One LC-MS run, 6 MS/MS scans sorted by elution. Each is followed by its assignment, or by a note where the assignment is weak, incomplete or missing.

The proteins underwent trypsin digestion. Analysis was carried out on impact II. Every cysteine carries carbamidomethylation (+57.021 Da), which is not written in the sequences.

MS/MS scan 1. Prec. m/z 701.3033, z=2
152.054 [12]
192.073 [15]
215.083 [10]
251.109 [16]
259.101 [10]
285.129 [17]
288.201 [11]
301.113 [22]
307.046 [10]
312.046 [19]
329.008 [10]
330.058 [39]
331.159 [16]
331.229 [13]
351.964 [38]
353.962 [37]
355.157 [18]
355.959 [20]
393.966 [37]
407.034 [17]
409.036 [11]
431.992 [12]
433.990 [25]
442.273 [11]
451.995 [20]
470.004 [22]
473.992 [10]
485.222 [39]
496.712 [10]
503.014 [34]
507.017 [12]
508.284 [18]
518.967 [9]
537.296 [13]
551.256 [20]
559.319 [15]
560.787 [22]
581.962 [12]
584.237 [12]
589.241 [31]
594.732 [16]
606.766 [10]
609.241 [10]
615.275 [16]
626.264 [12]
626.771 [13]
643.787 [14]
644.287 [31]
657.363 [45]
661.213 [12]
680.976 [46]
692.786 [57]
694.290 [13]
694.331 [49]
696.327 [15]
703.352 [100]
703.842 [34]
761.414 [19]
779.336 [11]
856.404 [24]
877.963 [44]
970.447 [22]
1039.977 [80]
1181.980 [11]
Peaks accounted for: {"y5": 559.32, "y7 +CH": 856.40, "y8 +N": 970.45, "y10^2+ +QM": 615.28, "y11^2+ +G": 643.79, "b3 +N(+0.98)GQ": 301.11, "y10-NH3^2+": 606.77, "precursor-NH3^2+": 692.79}
Peptide matches:
* N(+0.98)GQMNCHEGVVR (prob. 0.70)

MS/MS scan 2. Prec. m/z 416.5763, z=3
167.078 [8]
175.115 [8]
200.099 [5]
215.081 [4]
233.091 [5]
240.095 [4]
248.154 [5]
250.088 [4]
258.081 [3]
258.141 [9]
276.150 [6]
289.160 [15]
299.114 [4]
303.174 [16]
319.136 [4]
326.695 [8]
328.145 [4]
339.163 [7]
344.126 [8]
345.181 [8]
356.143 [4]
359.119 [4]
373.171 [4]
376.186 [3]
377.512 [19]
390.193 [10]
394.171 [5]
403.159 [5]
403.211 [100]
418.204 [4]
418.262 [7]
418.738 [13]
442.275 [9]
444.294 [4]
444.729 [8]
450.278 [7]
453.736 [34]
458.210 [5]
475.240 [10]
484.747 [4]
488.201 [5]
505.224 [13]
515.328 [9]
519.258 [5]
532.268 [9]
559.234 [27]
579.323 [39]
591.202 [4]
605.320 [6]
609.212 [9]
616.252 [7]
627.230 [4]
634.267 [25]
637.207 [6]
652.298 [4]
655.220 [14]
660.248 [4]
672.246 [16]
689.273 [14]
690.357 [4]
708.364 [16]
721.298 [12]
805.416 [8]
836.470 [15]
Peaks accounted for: {"y4": 444.29, "y5 +A": 515.33, "y6^2+ +H": 326.70, "y8 +PS": 836.47, "y8^2+": 418.74}
Peptide matches:
* LAQVPSHAVVAR (prob. 0.60)

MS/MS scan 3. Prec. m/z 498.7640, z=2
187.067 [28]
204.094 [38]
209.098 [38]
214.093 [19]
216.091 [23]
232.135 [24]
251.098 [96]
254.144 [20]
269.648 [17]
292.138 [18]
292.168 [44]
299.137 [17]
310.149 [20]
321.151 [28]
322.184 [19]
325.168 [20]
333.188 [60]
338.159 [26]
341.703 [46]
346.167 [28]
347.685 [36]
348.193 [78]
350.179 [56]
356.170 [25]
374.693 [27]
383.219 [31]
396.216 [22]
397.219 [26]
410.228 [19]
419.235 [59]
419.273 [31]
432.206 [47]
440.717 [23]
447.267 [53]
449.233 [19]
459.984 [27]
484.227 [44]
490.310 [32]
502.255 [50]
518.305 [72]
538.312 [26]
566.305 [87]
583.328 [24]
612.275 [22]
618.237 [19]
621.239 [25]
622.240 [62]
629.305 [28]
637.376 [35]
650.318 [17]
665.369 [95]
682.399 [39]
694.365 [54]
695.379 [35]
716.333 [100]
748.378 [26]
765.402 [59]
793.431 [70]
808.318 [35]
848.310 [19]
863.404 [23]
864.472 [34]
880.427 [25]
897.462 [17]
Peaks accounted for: {"y2 +AN": 204.09, "y8": 897.46, "y8^2+": 449.23, "b4": 447.27, "b5 +A": 518.31, "b6 +F": 665.37, "b6^2+": 333.19, "b7 +Q": 793.43, "b7^2+": 397.22, "b8 +A": 864.47, "y2-NH3": 187.07, "y8-NH3": 880.43, "y8-NH3^2+": 440.72, "a4": 419.27, "a5": 490.31, "a6": 637.38, "int LHA": 322.18, "int HAF": 356.17, "int PLHA": 419.24, "int HAFQ": 484.23, "int PLHAF": 566.31, "int PLHAFQ": 694.37}
Peptide matches:
* VPLHAFQAN (prob. 0.98)
Monoisotopic mass: 995.5189 Da; Precursor mass error: -5.4 ppm; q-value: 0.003; Cleavage: one end was not made by the enzyme

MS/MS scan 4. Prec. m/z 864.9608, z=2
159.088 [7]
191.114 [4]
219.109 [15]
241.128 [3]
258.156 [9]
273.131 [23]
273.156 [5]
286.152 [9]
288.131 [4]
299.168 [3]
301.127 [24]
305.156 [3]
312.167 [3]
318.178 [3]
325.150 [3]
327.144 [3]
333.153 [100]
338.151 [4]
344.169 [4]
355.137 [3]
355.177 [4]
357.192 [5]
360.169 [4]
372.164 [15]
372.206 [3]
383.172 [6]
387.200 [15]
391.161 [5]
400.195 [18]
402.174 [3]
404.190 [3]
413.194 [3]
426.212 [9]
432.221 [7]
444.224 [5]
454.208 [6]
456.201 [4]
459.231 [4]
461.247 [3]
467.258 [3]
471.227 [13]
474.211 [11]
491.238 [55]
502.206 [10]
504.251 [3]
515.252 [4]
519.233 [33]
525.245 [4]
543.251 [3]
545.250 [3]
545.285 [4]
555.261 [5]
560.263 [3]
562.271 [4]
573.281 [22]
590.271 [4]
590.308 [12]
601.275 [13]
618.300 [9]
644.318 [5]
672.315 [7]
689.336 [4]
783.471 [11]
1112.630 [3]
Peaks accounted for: {"y8": 783.47, "y11 +SLE": 1112.63, "b3 +LSW": 387.20}
Peptide matches:
* LSWTESLEPLQGAVAK (prob. 0.30)

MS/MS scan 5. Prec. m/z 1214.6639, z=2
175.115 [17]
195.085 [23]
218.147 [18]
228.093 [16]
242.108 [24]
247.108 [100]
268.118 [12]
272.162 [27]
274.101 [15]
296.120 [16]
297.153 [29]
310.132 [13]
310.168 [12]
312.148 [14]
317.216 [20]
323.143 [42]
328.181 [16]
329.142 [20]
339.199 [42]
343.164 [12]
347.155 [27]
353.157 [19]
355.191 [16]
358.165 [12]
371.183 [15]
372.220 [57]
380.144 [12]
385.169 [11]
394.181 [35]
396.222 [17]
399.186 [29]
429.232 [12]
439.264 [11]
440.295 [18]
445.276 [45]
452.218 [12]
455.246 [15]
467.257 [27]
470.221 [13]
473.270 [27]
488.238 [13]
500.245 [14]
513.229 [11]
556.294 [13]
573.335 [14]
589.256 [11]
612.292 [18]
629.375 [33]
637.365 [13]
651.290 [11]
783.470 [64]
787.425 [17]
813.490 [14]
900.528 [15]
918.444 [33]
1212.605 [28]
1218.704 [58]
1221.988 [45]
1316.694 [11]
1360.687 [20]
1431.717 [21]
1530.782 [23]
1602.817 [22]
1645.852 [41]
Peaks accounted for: {"y2 +AK": 218.15, "y3 +V": 317.22, "y5 +GA": 445.28, "y6 +Q": 573.34, "y8 +PL": 783.47, "b4": 440.30, "b7 +PYL": 813.49, "b8 +S": 900.53, "b11 +WTE": 1316.69, "b14 +SLE": 1645.85}
Peptide matches:
* GILRPYLSWTESLEPLQGAVAK (prob. 0.90)
Monoisotopic mass: 2427.3162 Da; Precursor mass error: -1.2 ppm; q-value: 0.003; Cleavage: one end was not made by the enzyme

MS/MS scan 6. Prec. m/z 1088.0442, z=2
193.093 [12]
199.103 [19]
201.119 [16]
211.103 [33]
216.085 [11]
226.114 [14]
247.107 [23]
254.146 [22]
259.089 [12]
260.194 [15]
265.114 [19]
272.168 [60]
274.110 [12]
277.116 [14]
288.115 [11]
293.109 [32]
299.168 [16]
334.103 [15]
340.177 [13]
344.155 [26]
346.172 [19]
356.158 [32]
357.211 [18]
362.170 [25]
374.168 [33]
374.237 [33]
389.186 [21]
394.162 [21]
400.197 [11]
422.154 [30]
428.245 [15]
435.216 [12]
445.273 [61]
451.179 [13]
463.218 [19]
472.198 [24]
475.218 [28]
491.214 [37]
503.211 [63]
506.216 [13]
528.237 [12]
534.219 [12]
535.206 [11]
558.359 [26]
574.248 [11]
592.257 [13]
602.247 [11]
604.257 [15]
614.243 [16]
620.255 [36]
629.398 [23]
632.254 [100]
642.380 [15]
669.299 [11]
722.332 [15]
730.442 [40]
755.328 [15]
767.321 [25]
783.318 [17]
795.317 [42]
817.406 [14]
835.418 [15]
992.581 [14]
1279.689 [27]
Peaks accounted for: {"y2 +LK": 260.19, "y3 +N": 374.24, "y4 +A": 445.27, "y5 +I": 558.36, "y6 +A": 629.40, "y7 +T": 730.44, "y9 +YV": 992.58, "y12 +GTE": 1279.69, "b3 +PTY": 362.17, "b4 +E": 491.21, "b5 +E": 620.26, "b6 +Y": 783.32, "y3-NH3": 357.21, "y4-NH3": 428.25, "b3-H2O": 344.16, "b5-H2O": 602.25, "a4": 463.22, "a5": 592.26, "a6": 755.33, "int IAN": 299.17, "int TYE": 394.16, "int YEE": 422.15, "int GTEY": 451.18}
Peptide matches:
* PTYEEYLGTEYVTAIANLK (prob. 0.99)
Monoisotopic mass: 2174.0783 Da; Precursor mass error: -2.1 ppm; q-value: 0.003